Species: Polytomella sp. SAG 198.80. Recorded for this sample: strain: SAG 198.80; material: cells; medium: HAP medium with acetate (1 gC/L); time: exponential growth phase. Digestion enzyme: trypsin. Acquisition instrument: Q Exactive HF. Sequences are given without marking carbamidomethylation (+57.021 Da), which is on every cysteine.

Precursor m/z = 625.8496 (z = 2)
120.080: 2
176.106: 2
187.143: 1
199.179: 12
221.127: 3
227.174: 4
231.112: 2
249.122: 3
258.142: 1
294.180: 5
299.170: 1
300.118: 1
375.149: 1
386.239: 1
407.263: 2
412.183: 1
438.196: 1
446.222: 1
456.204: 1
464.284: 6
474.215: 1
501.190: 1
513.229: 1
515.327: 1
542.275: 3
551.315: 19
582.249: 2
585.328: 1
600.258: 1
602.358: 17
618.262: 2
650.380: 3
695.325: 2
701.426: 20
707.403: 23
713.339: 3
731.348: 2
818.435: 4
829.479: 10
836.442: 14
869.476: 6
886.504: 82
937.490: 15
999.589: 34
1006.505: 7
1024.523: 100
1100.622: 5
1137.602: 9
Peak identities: y2 = 294.180 | y3 = 407.263 | y4 = 464.284 | y5 = 551.315 | y6 = 650.380 | y7 = 707.403 | y8 = 836.442 | y9 = 937.490 | y10 = 1024.523 | y11 = 1137.602 | b2 = 227.174 | y8-H2O = 818.435 | y10-H2O = 1006.505 | a2 = 199.179 | internal SGL = 258.142 | internal STEG = 375.149 | imm(F) = 120.080
Possible peptides:
* IISTEGVSGLFK - 99%
Theoretical neutral mass: 1249.6918 Da; Explained intensity: 52%; Bonds covered: 10 of 11; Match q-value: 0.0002; Measured neutral mass: 1249.685 Da
Probably co-isolated: FTIGQVSQIVR, charge 2, m/z 624.36; its peaks: b2 = 249.122 | y4 = 515.327 | y5 = 602.358 | y6 = 701.426 | y7 = 829.479 | y8 = 886.504 | y9 = 999.589